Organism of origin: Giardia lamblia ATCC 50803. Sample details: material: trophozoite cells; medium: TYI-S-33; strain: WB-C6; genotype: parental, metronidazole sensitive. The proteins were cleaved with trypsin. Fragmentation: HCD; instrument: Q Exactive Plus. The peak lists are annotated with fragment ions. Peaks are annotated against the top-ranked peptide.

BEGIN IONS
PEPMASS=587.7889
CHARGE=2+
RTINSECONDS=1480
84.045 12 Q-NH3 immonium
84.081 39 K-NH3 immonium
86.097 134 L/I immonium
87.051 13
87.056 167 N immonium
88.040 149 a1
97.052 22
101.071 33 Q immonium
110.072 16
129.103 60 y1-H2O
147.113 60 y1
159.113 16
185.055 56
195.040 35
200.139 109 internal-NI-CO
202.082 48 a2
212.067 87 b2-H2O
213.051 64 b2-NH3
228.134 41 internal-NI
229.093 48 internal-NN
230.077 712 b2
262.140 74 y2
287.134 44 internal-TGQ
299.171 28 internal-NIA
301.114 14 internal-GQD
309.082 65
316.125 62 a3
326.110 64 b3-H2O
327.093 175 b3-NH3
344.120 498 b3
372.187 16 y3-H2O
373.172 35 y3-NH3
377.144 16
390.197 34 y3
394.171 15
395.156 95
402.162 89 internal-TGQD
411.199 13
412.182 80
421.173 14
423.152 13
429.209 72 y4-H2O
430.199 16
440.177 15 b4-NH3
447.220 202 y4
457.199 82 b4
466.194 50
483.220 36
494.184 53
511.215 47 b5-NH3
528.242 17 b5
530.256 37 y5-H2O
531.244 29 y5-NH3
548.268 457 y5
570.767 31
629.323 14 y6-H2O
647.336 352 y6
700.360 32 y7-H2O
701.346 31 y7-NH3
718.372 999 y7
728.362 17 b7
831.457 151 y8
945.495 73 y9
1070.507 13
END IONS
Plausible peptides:
1. DNNIAVTGQDK (confidence 50%)
2. DNNLAVTGQDK (confidence 50%)
Neutral mass: 1173.563 Da